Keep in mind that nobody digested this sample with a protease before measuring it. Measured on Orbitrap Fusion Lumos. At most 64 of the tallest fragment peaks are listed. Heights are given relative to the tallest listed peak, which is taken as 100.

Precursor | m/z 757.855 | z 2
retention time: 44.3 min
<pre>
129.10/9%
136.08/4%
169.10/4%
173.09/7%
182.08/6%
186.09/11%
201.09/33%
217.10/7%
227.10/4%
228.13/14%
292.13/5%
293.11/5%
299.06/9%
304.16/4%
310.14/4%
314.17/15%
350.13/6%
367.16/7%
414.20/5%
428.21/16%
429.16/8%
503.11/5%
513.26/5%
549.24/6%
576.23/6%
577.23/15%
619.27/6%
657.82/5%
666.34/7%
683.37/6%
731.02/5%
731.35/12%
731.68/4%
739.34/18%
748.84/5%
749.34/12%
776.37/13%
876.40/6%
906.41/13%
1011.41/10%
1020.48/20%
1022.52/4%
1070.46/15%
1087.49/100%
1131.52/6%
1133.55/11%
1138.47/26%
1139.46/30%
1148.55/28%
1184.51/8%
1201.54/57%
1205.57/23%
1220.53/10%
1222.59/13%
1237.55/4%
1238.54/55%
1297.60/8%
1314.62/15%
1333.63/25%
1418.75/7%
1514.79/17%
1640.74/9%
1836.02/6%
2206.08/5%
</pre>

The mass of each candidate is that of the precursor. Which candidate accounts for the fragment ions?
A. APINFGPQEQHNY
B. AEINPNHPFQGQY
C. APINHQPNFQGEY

B
b and y ions with a match: 3 for A, 17 for B and 3 for C.

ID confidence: 99%
Peak labels:
y9: 1087.49
y10: 1201.54
b2: 201.09
b10: 1148.55
b12: 1333.63
b11: 1205.57
b9: 1020.48
y6: 739.34
b4: 428.21
y11: 1314.62
y9-NH3: 1070.46
b3: 314.17
internal IN: 228.13
b7: 776.37
prec-NH3++: 749.34
internal QG: 186.09
y11-NH3: 1297.60
y10-NH3: 1184.51
a2: 173.09
y3: 367.16
y3-NH3: 350.13
b10-NH3: 1131.52
y1: 182.08
y7: 876.40
y2-NH3: 293.11
y2-H2O: 292.13
y11++: 657.82
y2: 310.14
imm Y: 136.08